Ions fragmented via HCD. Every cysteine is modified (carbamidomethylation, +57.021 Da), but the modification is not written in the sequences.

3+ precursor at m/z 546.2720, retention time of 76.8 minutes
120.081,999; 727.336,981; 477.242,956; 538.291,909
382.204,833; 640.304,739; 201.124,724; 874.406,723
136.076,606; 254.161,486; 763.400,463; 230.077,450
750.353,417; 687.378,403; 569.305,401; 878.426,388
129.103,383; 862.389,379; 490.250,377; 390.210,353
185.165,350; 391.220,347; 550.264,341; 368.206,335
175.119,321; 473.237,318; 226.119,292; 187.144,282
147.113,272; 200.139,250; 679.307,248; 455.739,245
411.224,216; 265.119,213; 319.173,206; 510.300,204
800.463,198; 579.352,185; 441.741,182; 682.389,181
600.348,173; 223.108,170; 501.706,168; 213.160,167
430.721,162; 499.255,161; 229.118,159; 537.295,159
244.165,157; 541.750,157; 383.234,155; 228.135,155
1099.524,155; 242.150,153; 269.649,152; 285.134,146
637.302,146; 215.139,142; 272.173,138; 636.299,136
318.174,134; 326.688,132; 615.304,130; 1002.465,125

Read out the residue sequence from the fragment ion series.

For precursor m/z 546.2720 and charge 3+: neutral mass 1635.794 Da.

y series, read from the C-terminus, starting from water plus a proton (19.018):
y1 175.119: +156.101 = R
y3 319.173: +144.054 = possibly G + S
y4 390.210: +71.037 = A
y5 477.242: +87.032 = S
y6 640.304: +163.062 = Y
y7 727.336: +87.032 = S
y8 874.406: +147.070 = F
y9 1002.465: +128.059 = Q
y10 1099.524: +97.059 = P
From the final y ion to the whole peptide (MH+): 537.28 = a gap of unknown composition

b-ion series, N-terminus onward, starting at 1.007 (a proton):
b2 254.161: +253.154 = possibly P + R
b3 391.220: +137.059 = H
b4 538.291: +147.071 = F
b6 763.400: +225.109 = possibly P + Q

From these steps alone: (253.154 Da)HFPQFSYSA(144.054 Da)R.

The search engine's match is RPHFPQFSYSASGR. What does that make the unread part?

253.154: RP, 253.154 by calculation
144.054: SG, 144.053 by calculation
The peptide's calculated mass is 1635.791 Da.

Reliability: 99%
Peak assignments: 175.119 y1, 319.173 y3, 390.210 y4, 477.242 y5, 640.304 y6, 727.336 y7, 874.406 y8, 1002.465 y9, 1099.524 y10, 550.264 y10++, 254.161 b2, 391.220 b3, 538.291 b4, 269.649 b4++, 318.174 b5++, 763.400 b6, 382.204 b6++, 455.739 b7++, 499.255 b8++, 541.750 y10-NH3++, 490.250 b8-H2O++, 226.119 internal PQ, 285.134 internal HF, 120.081 immonium F, 136.076 immonium Y